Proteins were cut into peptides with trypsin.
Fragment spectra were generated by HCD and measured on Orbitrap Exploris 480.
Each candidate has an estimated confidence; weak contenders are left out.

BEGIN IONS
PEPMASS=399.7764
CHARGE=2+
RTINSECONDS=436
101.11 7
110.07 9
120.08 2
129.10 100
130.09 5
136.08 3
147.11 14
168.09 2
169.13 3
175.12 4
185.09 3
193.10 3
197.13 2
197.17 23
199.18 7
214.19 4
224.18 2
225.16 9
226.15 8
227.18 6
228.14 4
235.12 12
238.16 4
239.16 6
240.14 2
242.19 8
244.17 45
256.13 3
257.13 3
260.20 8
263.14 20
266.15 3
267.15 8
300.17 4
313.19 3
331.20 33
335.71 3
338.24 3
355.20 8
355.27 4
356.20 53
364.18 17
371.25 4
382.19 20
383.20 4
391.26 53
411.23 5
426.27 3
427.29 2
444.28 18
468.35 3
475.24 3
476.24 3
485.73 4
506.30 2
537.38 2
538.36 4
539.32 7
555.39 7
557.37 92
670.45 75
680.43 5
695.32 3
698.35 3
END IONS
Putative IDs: {"KIIISPK": "confident, 99%"}
Elemental formula: C38H71N9O9
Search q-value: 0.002
From protein: RNA-binding protein KhpB (khpB, A0A1M6D2K9)
Position in protein: 199-205
Stretches of unproven order: none
What each peak is: 101.11 a1, 129.10 y1-18, 130.09 y1-17, 147.11 y1, 185.09 int(SP), 199.18 int(II-28), 214.19 a2, 224.18 b2-18, 225.16 b2-17, 226.15 y2-18, 227.18 int(II), 242.19 b2, 244.17 y2, 313.19 y3-18, 331.20 y3, 338.24 b3-17, 355.27 b3, 391.26 parent-17^2, 426.27 y4-18, 427.29 int(IIIS), 444.28 y4, 468.35 b4, 537.38 b5-18, 538.36 b5-17, 555.39 b5, 557.37 y5, 670.45 y6